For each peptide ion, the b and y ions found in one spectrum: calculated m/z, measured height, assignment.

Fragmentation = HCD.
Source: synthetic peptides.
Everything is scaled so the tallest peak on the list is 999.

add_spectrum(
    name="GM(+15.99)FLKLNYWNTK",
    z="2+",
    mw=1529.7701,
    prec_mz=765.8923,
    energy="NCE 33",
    ions=[(147.1128, 300, "y1"), (205.0641, 929, "b2"), (248.1605, 609, "y2"), (352.1326, 999, "b3"), (362.2034, 579, "y3"), (465.2166, 180, "b4"), (533.7877, 220, "y8(2+)"), (548.2827, 380, "y4"), (585.2943, 20, "b9(2+)"), (590.3297, 110, "y9(2+)"), (593.3116, 50, "b5"), (663.8639, 230, "y10(2+)"), (706.3956, 150, "b6"), (711.3461, 250, "y5"), (737.3816, 70, "y11(2+)"), (820.4386, 120, "b7"), (825.3890, 569, "y6"), (938.4730, 909, "y7"), (983.5019, 200, "b8"), (1066.5680, 799, "y8"), (1169.5812, 90, "b9"), (1179.6521, 290, "y9"), (1283.6241, 70, "b10"), (1326.7205, 200, "y10"), (1384.6719, 30, "b11")]
)

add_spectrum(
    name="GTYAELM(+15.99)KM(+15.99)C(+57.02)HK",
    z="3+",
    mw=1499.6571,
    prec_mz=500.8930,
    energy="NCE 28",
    ions=[(147.1128, 30, "y1"), (159.0764, 190, "b2"), (284.1717, 20, "y2"), (322.1397, 20, "b3"), (433.6877, 20, "y6(2+)"), (444.2024, 20, "y3"), (490.2297, 80, "y7(2+)"), (554.7510, 210, "y8(2+)"), (590.2696, 669, "y9(2+)"), (671.8013, 999, "y10(2+)"), (719.3327, 30, "y5"), (866.3681, 20, "y6")]
)

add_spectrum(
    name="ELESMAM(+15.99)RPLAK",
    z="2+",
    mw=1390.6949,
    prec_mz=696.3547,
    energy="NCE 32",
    ions=[(147.1128, 782, "y1"), (218.1499, 405, "y2"), (243.1339, 825, "b2"), (372.1765, 188, "b3"), (428.2867, 420, "y4"), (459.2086, 130, "b4"), (510.7701, 449, "y9(2+)"), (575.2914, 999, "y10(2+)"), (584.3879, 333, "y5"), (631.8334, 362, "y11(2+)"), (731.4233, 232, "y6"), (802.4604, 724, "y7"), (933.5009, 376, "y8"), (1020.5329, 767, "y9"), (1149.5754, 492, "y10"), (1174.5594, 304, "b10"), (1245.5966, 304, "b11")]
)

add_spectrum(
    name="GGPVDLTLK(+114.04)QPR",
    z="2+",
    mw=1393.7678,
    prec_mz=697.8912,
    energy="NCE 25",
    ions=[(175.1190, 50, "y1"), (212.1030, 210, "b3"), (272.1717, 470, "y2"), (311.1714, 200, "b4"), (400.2303, 490, "y3"), (426.1983, 260, "b5"), (539.2824, 250, "b6"), (542.8091, 50, "y8(2+)"), (640.3301, 180, "b7"), (640.8697, 829, "y10(2+)"), (642.3682, 609, "y4"), (669.3804, 110, "y11(2+)"), (753.4141, 130, "b8"), (755.4523, 519, "y5"), (856.4999, 999, "y6"), (969.5840, 490, "y7"), (995.5520, 290, "b9"), (1084.6110, 929, "y8"), (1123.6106, 230, "b10"), (1183.6793, 100, "y9"), (1220.6633, 10, "b11")]
)

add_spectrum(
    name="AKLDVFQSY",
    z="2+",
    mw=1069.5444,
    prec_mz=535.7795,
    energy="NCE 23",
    ions=[(182.0812, 659, "y1"), (200.1394, 170, "b2"), (269.1132, 999, "y2"), (313.2234, 40, "b3"), (337.6972, 20, "b6(2+)"), (397.1718, 170, "y3"), (401.7265, 150, "b7(2+)"), (428.2504, 140, "b4"), (445.2425, 170, "b8(2+)"), (527.3188, 490, "b5"), (544.2402, 320, "y4"), (643.3086, 40, "y5"), (674.3872, 330, "b6"), (758.3356, 20, "y6"), (802.4457, 859, "b7"), (889.4778, 609, "b8"), (999.5146, 10, "y8")]
)